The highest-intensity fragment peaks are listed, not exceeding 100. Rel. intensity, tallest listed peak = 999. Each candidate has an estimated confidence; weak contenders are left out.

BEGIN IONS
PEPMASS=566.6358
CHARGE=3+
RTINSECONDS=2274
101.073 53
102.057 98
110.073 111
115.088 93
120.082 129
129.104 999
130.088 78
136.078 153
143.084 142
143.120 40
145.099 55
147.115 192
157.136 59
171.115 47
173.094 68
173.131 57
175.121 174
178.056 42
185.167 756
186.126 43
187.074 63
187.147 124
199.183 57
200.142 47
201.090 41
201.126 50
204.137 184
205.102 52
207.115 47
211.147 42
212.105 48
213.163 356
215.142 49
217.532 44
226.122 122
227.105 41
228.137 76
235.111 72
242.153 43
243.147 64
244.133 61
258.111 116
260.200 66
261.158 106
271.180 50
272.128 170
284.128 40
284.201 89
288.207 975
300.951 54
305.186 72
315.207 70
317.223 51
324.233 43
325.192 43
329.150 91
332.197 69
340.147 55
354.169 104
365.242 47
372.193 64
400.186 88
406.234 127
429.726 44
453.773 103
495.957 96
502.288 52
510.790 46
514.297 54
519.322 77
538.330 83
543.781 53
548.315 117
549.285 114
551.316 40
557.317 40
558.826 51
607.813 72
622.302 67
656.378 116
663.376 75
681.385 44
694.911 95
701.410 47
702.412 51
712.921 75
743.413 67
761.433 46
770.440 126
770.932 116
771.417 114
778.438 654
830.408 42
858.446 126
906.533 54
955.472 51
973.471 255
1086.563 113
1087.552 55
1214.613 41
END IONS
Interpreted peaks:
147.115: y1
204.137: y2
305.186: y3
406.234: y4
519.322: y5
656.378: y6
771.417: y7
858.446: y8
429.726: y8²⁺
973.471: y9
1086.563: y10
543.781: y10²⁺
1214.613: y12
607.813: y12²⁺
213.163: b2
284.201: b3
129.104: y1-H2O
130.088: y1-NH3
186.126: y2-H2O
185.167: a2
242.153: VAA internal
258.111: AEG internal
272.128: AAE internal
329.150: AAEG internal
102.057: imm E
110.073: imm H
Rank 1: LVAAEGAIDSN(deam)HLTTGK
ID confidence: 98%
Modified residues: deamidation on N11 | Chemical formula: C72H120N20O27 | Matched intensity: 41% | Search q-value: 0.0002 | Measured neutral mass: 1696.886 Da | Stretches of unproven order: L1-V2, A4-E5, G6-A7

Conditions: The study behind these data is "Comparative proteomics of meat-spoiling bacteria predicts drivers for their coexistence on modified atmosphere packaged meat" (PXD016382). The digestion used trypsin. Instrument and fragmentation method: Q Exactive HF-X, HCD.